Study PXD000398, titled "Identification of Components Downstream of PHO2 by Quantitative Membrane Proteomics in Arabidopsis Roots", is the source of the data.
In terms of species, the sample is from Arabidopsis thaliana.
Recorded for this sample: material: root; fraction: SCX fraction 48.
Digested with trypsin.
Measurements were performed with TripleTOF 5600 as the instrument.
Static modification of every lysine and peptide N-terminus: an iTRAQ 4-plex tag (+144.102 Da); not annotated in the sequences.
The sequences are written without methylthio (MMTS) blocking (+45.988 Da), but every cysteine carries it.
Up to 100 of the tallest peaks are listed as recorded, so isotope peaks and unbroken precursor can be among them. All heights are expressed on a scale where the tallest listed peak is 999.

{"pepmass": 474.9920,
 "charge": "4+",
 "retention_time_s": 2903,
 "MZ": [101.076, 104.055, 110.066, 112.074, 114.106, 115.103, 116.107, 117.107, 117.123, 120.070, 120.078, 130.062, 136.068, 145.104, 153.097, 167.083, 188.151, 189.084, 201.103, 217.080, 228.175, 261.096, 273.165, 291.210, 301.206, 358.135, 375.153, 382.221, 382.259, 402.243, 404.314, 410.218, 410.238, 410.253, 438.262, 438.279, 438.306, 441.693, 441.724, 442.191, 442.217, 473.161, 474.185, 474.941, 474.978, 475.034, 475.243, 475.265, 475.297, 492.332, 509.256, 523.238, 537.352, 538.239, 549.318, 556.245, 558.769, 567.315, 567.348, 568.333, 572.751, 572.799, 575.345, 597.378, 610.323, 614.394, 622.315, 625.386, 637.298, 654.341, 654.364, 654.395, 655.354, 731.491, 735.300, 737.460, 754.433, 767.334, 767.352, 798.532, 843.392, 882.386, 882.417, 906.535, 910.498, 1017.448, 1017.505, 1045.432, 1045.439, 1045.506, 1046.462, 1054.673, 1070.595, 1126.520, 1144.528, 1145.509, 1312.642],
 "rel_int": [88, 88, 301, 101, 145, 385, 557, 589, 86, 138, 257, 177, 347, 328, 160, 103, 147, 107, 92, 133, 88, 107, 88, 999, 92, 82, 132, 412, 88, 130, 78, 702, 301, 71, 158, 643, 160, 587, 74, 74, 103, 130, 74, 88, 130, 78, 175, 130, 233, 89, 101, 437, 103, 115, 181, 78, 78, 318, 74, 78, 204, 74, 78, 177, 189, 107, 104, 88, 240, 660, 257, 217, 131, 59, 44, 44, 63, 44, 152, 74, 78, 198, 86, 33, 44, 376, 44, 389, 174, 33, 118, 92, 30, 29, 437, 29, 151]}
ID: AGHPMEDYVVSEFK
P(correct): 0.99
Other contenders: none
Theoretical neutral mass: 1895.9331 Da
Precursor mass error: +3.0 ppm
Explained intensity: 49%
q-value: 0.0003
Neutral mass: 1895.939 Da
Stretches of unproven order: A1-G2, P4-E6
Matched peaks:
104.055 → Imm-M
114.106 → reporter
115.103 → reporter
116.107 → reporter
117.107 → reporter
117.123 → reporter
120.078 → Imm-F
188.151 → a1
273.165 → b2
291.210 → y1
382.221 → a3
410.218 → b3
438.279 → y2
441.693 → b7++
442.191 → b7++ iso1
523.238 → b8++
549.318 → y3-H2O
567.315 → y3
572.751 → b9++
654.364 → y4
767.352 → b6
882.386 → b7
1017.448 → a8
1045.439 → b8
1126.520 → b9-H2O
1144.528 → b9